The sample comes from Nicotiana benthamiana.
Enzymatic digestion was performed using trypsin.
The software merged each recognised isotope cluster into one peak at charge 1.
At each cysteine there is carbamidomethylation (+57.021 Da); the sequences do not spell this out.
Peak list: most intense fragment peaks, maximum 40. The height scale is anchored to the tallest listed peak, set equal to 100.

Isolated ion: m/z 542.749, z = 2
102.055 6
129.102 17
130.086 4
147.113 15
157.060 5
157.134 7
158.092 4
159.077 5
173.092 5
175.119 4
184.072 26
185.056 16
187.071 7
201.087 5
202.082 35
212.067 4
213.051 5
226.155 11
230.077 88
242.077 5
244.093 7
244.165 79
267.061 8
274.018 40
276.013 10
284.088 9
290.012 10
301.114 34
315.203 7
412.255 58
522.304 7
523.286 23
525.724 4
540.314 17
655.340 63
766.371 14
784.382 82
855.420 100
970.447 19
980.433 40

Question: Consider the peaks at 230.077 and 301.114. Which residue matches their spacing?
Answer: Observed difference: 71.037. Matching residue: alanine (A). Residue mass: 71.037.

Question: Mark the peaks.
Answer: 147.113: y1 +K, 244.165: y2 +P, 315.203: y3 +A, 412.255: y4 +P, 540.314: y5 +Q, 655.340: y6 +D, 784.382: y7 +E, 855.420: y8 +A, 970.447: y9 +D, 230.077: b2 +ND, 301.114: b3 +A, 129.102: y1-H2O, 130.086: y1-NH3, 226.155: y2-H2O, 523.286: y5-NH3, 766.371: y7-H2O, 212.067: b2-H2O, 213.051: b2-NH3, 284.088: b3-NH3, 202.082: a2, 159.077: int DA-CO, 173.092: int AE-CO, 187.071: int DA, 201.087: int AE, 244.093: int DQ, 102.055: Imm-E

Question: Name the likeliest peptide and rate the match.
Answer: NDAEDQPAPK
Reliability: 99%
Alternative assignments: n/a

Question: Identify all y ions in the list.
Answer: y1, y2, y3, y4, y5, y6, y7, y8 and y9.

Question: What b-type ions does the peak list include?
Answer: b2 and b3.

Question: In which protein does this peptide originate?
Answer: LOW QUALITY PROTEIN: uncharacterized protein LOC104234942 (LOC104234942, A0A1U7XIW6, Nicotiana sylvestris), residues 68 to 77 (other genes whose proteins hold it: 3).

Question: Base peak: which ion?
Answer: That's y8 at m/z 855.420, in other words the last 8 residues (AEDQPAPK), charge 1+.